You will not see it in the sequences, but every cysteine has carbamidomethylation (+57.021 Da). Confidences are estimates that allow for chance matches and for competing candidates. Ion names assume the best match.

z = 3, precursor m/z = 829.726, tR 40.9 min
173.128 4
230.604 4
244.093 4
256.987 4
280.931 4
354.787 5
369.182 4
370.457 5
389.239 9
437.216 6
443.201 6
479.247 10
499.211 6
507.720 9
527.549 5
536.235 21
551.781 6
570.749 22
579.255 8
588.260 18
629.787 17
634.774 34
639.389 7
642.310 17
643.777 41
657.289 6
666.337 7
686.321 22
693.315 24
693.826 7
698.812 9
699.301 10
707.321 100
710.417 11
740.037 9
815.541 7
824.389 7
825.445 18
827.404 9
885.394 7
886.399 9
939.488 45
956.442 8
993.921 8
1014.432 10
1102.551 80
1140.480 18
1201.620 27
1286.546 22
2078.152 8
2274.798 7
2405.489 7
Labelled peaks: 389.239 is y3 +LEK, 639.389 is y5 +HI, 710.417 is y6 +A, 825.445 is y7 +D, 939.488 is y8 +N, 1102.551 is y9 +Y, 551.781 is y9^2+, 1201.620 is y10 +V, 479.247 is b4, 642.310 is b5 +Y, 885.394 is b7 +NE, 443.201 is b7^2+, 1014.432 is b8 +E, 507.720 is b8^2+, 536.235 is b9^2+ +G, 1286.546 is b11 +SQ, 643.777 is b11^2+, 693.315 is b12^2+ +V, 499.211 is b8-NH3^2+, 1140.480 is b10-H2O, 570.749 is b10-H2O^2+, 634.774 is b11-H2O^2+, 244.093 is internal-NE, 437.216 is internal-DAHI
Possible identities:
1. NARHYNEEGSQVYNDAHILEK - very high, 99%
Mods: none
Elemental formula: C106H159N33O37
Taxon: Homo sapiens
Measured neutral mass: 2486.156 Da

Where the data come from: Sampled organism(s): Homo sapiens. The sample: strain: U2OS; treatment: untreated; time: 0 h; extract: His10-SUMO-2 conjugate purification (denaturing). The proteins had been digested by trypsin. The fragmentation method was HCD.